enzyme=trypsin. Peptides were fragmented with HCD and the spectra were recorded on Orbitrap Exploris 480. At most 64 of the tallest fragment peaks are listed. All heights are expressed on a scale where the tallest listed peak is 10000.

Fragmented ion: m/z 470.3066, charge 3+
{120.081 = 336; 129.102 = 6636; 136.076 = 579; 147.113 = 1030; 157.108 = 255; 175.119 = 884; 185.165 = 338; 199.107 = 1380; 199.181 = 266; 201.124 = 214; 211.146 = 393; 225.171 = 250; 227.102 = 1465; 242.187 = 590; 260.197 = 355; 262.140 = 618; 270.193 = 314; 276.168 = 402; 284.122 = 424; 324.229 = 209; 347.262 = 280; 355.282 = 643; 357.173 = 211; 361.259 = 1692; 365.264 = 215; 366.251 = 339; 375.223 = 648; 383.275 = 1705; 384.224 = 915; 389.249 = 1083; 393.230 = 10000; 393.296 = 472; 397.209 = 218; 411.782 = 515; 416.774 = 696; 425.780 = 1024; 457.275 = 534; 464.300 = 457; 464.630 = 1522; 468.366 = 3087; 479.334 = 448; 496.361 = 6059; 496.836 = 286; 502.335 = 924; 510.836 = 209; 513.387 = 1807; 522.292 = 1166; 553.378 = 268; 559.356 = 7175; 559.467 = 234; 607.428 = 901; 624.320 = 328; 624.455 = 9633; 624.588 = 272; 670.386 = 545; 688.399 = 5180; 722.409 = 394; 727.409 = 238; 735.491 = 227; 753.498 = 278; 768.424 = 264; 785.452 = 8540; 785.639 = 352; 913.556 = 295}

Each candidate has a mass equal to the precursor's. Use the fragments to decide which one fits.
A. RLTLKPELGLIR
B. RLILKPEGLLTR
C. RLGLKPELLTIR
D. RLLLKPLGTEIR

RLILKPEGLLTR, candidate B.

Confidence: almost certain, 99%
Interpreted peaks:
157.108: y(1)-H2O
175.119: y(1)
199.107: internal PE-CO
227.102: internal PE
242.187: internal LK
270.193: b(2)
276.168: y(2)
284.122: internal PEG
355.282: a(3)
361.259: b(6)²⁺
365.264: b(3)-H2O
366.251: b(3)-NH3
383.275: b(3)
384.224: y(7)-H2O²⁺
389.249: y(3)
393.230: y(7)²⁺
397.209: internal PEGL
416.774: b(7)-H2O²⁺
425.780: b(7)²⁺
457.275: y(8)²⁺
464.300: parent-H2O³⁺
464.630: parent-NH3³⁺
468.366: a(4)
479.334: b(4)-NH3
496.361: b(4)
502.335: y(4)
510.836: b(9)²⁺
559.356: y(5)
607.428: b(5)-NH3
624.455: b(5)
670.386: y(6)-H2O
688.399: y(6)
768.424: y(7)-NH3
785.452: y(7)
913.556: y(8)